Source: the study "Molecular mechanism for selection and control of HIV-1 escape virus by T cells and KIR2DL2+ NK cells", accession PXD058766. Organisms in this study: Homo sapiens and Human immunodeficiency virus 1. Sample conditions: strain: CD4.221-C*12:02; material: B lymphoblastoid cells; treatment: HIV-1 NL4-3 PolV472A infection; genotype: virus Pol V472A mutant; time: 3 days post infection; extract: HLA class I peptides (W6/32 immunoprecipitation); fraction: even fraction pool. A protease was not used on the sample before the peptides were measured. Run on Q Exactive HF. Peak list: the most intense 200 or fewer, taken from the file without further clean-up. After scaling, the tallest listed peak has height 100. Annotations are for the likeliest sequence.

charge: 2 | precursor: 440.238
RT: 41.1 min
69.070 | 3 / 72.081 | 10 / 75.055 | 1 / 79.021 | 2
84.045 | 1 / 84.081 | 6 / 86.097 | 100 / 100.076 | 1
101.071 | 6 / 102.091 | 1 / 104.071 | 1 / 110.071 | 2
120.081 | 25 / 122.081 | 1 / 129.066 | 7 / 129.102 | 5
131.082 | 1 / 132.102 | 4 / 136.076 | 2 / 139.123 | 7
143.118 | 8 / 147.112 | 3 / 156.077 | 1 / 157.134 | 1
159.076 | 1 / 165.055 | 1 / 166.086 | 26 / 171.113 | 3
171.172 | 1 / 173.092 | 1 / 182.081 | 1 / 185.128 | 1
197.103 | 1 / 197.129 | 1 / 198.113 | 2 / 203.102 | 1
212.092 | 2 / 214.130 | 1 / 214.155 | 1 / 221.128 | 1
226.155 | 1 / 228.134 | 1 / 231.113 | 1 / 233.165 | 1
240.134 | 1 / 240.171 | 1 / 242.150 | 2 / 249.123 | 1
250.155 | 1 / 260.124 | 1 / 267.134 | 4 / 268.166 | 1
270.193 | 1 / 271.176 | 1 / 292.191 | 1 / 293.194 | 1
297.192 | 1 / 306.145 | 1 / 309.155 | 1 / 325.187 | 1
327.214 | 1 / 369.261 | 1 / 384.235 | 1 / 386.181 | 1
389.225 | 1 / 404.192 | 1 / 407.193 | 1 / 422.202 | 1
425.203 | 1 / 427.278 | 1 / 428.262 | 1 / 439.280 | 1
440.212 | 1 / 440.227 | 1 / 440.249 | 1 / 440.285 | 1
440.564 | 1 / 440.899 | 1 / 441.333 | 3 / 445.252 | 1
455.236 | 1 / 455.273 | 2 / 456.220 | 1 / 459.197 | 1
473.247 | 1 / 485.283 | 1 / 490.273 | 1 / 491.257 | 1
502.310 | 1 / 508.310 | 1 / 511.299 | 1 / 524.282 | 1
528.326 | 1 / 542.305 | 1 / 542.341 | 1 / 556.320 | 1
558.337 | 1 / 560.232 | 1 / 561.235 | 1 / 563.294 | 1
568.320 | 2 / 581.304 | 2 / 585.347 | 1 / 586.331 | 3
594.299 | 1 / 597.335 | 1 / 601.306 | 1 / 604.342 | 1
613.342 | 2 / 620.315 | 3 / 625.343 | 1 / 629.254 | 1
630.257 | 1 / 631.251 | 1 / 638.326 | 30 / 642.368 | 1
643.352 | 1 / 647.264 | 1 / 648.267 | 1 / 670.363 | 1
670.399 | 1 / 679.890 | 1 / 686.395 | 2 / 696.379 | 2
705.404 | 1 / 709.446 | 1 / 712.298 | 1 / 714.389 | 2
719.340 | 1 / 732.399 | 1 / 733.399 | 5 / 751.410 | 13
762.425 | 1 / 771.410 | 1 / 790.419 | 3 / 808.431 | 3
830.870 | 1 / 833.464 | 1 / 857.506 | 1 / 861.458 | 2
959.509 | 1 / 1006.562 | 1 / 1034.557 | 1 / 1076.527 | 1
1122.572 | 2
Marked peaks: 166.086 [y1+] | 267.134 [y2+] | 425.203 [y4+] | 581.304 [y5+] | 638.326 [y6+] | 751.410 [y7+] | 808.431 [y8+] | 129.066 [b2+] | 242.150 [b3+] | 455.273 [b5+] | 556.320 [b6+] | 613.342 [b7+] | 714.389 [b8+] | 249.123 [y2-H2O+] | 306.145 [y3-H2O+] | 407.193 [y4-H2O+] | 563.294 [y5-H2O+] | 620.315 [y6-H2O+] | 733.399 [y7-H2O+] | 790.419 [y8-H2O+] | 696.379 [b8-H2O+] | 101.071 [a2+] | 214.155 [a3+] | 427.278 [a5+] | 528.326 [a6+] | 585.347 [a7+] | 686.395 [a8+] | 131.082 [int TG-CO] | 143.118 [int GI-CO] | 159.076 [int TG] | 171.113 [int GI] | 214.130 [int GR] | 228.134 [int GIG] | 260.124 [int TGT] | 327.214 [int IGR] | 384.235 [int GIGR] | 428.262 [int IGRT] | 86.097 [imm L/I] | 120.081 [imm F]
Candidate: AGIGRTGTF
Conf.: confident
Mods: none; Molecular formula: C38H62N12O12; Theoretical neutral mass: 878.4610 Da; Intensity explained: 69%; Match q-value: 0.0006